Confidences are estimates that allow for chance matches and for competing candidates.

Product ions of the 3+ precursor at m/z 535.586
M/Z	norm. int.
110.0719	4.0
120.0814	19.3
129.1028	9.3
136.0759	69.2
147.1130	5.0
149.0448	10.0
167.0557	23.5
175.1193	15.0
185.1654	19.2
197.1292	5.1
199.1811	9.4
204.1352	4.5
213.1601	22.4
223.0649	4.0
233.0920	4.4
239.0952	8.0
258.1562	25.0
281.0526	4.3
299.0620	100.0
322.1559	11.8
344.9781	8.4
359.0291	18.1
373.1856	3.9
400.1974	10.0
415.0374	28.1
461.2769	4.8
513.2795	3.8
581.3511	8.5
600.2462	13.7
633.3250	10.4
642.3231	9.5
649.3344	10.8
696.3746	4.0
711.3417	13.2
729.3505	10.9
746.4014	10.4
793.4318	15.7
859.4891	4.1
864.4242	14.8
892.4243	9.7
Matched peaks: 136.0759 imm Y; 175.1193 y1; 258.1562 y2-CH4SO; 322.1559 y2; 373.1856 y3-CH4SO; 400.1974 b3; 513.2795 b4; 600.2462 y4; 642.3231 b5; 649.3344 y5-CH4SO; 711.3417 b6-H2O; 729.3505 b6; 864.4242 a7; 892.4243 b7
Candidate peptides:
1. RNELESYIYDM[+15.9949]R	confident, 99%
Modifications: oxidation on M11 | Molecular formula: C68H105N19O24S | Calculated mass: 1603.7301 Da | Intensity explained: 38% | Backbone bonds with an ion: 8 of 11 | Protein: Heat shock protein Hsp70 (HSP70F, B7GE61) | Position in protein: 624-635 | Taxon: Phaeodactylum tricornutum | Measured neutral mass: 1603.736 Da

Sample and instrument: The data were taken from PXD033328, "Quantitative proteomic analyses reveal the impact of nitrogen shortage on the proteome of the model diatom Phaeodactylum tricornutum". Taxonomy: Phaeodactylum tricornutum. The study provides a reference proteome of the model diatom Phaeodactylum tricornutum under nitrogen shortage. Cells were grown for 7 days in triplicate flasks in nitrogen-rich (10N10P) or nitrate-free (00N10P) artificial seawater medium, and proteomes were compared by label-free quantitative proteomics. Experimental condition: strain: Pt1 CCMP2561; material: cells; time: 7 days. Digested with trypsin. Fragmentation by HCD; spectra measured on Q Exactive HF.